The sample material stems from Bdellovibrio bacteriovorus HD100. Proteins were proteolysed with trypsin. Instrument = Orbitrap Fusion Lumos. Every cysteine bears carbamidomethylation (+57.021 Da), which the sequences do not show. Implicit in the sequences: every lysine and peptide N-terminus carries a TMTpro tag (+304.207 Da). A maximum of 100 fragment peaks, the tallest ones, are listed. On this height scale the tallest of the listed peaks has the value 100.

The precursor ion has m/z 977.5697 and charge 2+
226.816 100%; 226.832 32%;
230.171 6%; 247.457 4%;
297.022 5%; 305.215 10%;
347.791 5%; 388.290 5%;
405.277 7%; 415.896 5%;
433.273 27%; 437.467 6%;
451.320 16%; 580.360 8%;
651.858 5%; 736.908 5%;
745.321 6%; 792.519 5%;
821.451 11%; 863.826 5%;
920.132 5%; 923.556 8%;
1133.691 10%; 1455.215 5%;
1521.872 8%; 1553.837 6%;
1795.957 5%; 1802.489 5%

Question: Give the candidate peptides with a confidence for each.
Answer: QPQYPIMLVEK
Reliability: almost certain, 99%

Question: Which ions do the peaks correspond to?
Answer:
b1 433.273
y1 451.320
b4 821.451
y7 1133.691
intact tag 305.215
y10 1521.872
y2 580.360
y5 923.556
a1 405.277
y4 792.519

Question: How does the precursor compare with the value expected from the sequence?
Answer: The m/z should be 977.5700 in theory, so the error is -0.3 ppm.

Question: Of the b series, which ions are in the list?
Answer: b1 and b4.

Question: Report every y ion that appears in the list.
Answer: y1, y2, y4, y5, y7 and y10.